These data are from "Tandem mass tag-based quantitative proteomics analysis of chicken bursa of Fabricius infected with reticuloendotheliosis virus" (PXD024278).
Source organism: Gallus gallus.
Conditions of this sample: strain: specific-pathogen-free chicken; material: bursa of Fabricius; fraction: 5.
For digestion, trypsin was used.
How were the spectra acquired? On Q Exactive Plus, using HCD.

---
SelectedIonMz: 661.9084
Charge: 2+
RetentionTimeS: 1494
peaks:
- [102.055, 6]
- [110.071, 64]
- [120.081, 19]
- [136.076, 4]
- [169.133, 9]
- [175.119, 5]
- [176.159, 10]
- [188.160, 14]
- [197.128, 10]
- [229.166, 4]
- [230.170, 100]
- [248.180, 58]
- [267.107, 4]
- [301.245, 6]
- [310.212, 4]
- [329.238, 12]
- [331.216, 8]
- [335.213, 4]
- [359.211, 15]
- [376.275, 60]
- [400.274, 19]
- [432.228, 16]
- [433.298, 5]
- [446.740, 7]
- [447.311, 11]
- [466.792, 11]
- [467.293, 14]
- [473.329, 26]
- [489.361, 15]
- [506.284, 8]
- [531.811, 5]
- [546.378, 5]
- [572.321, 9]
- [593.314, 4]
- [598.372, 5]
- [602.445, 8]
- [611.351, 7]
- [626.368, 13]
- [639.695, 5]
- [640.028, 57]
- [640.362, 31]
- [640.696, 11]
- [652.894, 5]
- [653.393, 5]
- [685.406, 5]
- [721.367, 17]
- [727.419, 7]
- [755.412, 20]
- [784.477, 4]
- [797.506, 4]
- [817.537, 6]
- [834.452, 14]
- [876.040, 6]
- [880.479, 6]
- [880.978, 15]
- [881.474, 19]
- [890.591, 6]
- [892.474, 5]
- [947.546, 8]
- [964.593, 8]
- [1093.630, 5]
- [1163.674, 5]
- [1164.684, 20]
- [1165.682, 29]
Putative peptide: (tmt)-EFSQIIK(tmt)
Conf.: firm, 99%
Mass error: +0.8 ppm
Bonds covered: 6 of 6
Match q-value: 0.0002
From protein: Fumarate hydratase, mitochondrial (FH, A0A8V0Y9B0)
Position in protein: 221-227
Order not shown by the fragments: none
Marked peaks: y1 at 376.275, y2 at 489.361, y3 at 602.445, y5 at 817.537, y6 at 964.593, b1 at 359.211, b2 at 506.284, b3 at 593.314, b4 at 721.367, b5 at 834.452, b6 at 947.546, a1 at 331.216, prec-18^2 at 652.894, prec-17^2 at 653.393, immonium E at 102.055, immonium F at 120.081, tag ion at 230.170